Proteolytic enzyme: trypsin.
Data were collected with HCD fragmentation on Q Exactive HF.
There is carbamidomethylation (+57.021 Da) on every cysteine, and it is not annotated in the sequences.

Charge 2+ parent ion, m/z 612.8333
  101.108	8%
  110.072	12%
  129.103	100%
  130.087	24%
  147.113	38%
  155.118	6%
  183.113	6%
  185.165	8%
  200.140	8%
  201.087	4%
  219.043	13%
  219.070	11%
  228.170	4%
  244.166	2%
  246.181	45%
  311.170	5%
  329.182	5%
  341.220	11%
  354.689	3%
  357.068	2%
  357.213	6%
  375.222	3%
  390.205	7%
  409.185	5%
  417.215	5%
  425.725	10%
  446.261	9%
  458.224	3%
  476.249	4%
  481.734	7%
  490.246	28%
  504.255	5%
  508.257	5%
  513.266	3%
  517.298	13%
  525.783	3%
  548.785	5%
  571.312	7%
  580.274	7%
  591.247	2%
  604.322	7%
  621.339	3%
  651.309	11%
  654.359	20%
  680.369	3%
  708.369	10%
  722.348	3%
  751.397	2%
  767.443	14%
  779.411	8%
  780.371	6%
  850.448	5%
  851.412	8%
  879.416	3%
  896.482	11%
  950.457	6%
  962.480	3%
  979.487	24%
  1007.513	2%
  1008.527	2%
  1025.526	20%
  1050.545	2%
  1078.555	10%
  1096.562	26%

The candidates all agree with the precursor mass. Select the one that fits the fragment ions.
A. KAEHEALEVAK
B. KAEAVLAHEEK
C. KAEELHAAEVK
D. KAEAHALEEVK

C, i.e. KAEELHAAEVK. Matched fragment ions of the b and y series: 14 for A, 9 for B, 25 for C and 15 for D.

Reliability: secure
Fragment ions: y1 = 147.113 | y2 = 246.181 | y3 = 375.222 | y4 = 446.261 | y5 = 517.298 | y6 = 654.359 | y7 = 767.443 | y8 = 896.482 | y9 = 1025.526 | y9^2+ = 513.266 | y10 = 1096.562 | y10^2+ = 548.785 | b2 = 200.140 | b3 = 329.182 | b4 = 458.224 | b5 = 571.312 | b6 = 708.369 | b6^2+ = 354.689 | b7 = 779.411 | b7^2+ = 390.205 | b8 = 850.448 | b8^2+ = 425.725 | b9 = 979.487 | b9^2+ = 490.246 | b10 = 1078.555 | y1-H2O = 129.103 | y1-NH3 = 130.087 | y2-H2O = 228.170 | y3-H2O = 357.213 | y9-H2O = 1007.513 | b2-NH3 = 183.113 | b3-H2O = 311.170 | b8-NH3^2+ = 417.215 | b9-NH3^2+ = 481.734 | a1 = 101.108 | a6 = 680.369 | precursor-NH3^2+ = 604.322 | internal AE = 201.087 | internal HAAE = 409.185 | H immonium = 110.072